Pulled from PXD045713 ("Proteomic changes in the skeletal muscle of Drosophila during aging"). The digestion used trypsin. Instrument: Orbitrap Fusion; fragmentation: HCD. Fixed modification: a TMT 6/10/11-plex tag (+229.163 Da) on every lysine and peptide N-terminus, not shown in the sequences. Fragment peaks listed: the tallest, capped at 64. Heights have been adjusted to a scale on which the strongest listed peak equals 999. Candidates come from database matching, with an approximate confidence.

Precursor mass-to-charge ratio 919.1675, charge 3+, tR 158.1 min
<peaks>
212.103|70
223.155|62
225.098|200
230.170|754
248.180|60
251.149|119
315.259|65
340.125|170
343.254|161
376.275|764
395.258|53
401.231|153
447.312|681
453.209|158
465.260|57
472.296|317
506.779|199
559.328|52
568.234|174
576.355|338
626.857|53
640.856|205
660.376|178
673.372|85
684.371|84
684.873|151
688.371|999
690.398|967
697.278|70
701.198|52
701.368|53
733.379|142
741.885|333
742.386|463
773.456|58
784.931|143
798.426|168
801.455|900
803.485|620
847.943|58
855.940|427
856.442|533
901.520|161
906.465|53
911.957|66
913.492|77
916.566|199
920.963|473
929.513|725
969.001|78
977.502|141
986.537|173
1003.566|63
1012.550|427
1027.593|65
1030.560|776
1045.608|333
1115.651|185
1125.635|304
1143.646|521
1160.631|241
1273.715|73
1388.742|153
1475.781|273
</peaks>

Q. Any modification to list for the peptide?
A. No, there is none to report.

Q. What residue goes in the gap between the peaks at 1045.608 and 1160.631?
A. gap=115.023; residue=aspartate (D); residue mass=115.027

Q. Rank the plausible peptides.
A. {"LESELQTLHSDLDELLNEAK": 0.99}

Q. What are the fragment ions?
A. 376.275 is y1 +K, 447.312 is y2 +A, 576.355 is y3 +E, 690.398 is y4 +N, 803.485 is y5 +L, 916.566 is y6 +L, 1045.608 is y7 +E, 1160.631 is y8 +D, 1273.715 is y9 +L, 1388.742 is y10 +D, 1475.781 is y11 +S, 343.254 is b1 +L, 472.296 is b2 +E, 559.328 is b3 +S, 688.371 is b4 +E, 801.455 is b5 +L, 929.513 is b6 +Q, 1030.560 is b7 +T, 1143.646 is b8 +L, 640.856 is b9++ +H, 684.371 is b10++ +S, 741.885 is b11++ +D, 798.426 is b12++ +L, 855.940 is b13++ +D, 673.372 is y4-NH3, 1027.593 is y7-H2O, 1012.550 is b7-H2O, 1125.635 is b8-H2O, 315.259 is a1, 660.376 is a4, 773.456 is a5, 901.520 is a6, 1115.651 is a8, 913.492 is p-NH3+++, 223.155 is internal LH-CO, 225.098 is internal HS, 251.149 is internal LH, 340.125 is internal HSD, 453.209 is internal LHSD, 230.170 is tag ion, 742.386 is b11++ M+1, 856.442 is b13++ M+1

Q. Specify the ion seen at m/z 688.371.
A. The peak at m/z 688.371 is the ion b4, which here means the first 4 residues (LESE), charge 1+.

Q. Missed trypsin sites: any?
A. Zero missed sites.